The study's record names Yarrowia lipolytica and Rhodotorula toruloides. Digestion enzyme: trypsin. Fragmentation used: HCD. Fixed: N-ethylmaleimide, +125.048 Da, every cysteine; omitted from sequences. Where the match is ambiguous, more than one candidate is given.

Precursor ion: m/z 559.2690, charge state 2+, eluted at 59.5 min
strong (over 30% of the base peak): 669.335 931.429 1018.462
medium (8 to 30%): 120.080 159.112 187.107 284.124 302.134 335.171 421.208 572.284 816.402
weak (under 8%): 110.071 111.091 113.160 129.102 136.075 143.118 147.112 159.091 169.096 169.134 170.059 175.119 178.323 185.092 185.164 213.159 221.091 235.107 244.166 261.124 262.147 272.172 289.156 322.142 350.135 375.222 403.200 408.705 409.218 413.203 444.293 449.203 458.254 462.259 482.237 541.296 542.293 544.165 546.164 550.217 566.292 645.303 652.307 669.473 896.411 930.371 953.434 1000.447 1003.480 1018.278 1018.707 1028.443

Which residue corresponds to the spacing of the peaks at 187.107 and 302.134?
The separation is 115.027, consistent with aspartate (D) at residue mass 115.027.

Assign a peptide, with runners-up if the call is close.
VSDFPYFSR (confidence 99%)

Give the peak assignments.
ion	m/z
y5	669.335
y7	931.429
y8	1018.462
b3	302.134
y6	816.402
b3-H2O	284.124
a2	159.112
a4	421.208
b2	187.107
y5++	335.171
y4	572.284
immonium F	120.080
immonium Y	136.075
int FS	235.107
y1	175.119
y8-H2O	1000.447
y6++	408.705
b4	449.203
y3	409.218
int SDF	350.135
y2	262.147
b2-H2O	169.096
y5-NH3	652.307
int PY	261.124